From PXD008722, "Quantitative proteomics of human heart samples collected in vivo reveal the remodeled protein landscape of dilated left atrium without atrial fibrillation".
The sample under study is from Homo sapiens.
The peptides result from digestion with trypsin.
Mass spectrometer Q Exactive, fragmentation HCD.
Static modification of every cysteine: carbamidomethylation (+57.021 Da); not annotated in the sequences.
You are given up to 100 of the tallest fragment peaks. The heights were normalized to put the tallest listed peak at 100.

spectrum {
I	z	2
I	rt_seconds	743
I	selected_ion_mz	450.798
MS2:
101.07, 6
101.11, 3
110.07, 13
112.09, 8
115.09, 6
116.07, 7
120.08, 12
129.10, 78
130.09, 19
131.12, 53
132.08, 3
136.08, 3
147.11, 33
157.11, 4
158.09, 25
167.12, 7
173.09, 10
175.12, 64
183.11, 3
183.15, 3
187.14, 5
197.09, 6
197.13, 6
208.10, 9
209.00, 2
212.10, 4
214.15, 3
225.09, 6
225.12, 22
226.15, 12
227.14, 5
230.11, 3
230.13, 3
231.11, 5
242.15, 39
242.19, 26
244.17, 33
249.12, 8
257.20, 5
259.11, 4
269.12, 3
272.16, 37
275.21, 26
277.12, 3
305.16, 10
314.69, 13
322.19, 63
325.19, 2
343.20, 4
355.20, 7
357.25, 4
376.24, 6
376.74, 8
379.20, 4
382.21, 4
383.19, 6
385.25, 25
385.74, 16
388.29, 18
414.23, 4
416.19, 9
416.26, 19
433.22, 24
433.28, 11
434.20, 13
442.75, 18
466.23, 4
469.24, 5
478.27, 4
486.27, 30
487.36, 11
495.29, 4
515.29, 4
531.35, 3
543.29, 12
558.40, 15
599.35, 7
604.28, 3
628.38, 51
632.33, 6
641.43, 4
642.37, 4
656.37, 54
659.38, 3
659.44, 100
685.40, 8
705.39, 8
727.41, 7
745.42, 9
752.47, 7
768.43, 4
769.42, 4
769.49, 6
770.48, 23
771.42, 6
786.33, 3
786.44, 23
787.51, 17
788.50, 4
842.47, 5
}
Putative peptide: LQTAVLKK 0.99
Calculated mass: 899.5804 Da
Intensity explained: 38%
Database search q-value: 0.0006
Source protein: Caldesmon (CALD1, Q05682)
Protein's organism: Homo sapiens
Residues whose order the peaks leave open: none
Fragment assignments: 101.07 is Imm-Q; 101.11 is Imm-K; 129.10 is y1-H2O; 130.09 is y1-NH3; 147.11 is y1; 214.15 is a2; 225.12 is b2-NH3; 242.15 is b2; 257.20 is y2-H2O; 272.16 is internal TAV; 275.21 is y2; 325.19 is b3-H2O; 343.20 is b3; 385.25 is y7-H2O 2+; 385.74 is y7-NH3 2+; 388.29 is y3; 414.23 is b4; 487.36 is y4; 495.29 is b5-H2O; 558.40 is y5; 641.43 is y6-H2O; 659.44 is y6; 769.49 is y7-H2O; 770.48 is y7-NH3; 787.51 is y7
Probably mixed in: RLTDLQR (2+, m/z 451.26): 175.12 is y1; 416.26 is y3; 486.27 is b4; 599.35 is b5; 632.33 is y5; 727.41 is b6; 745.42 is y6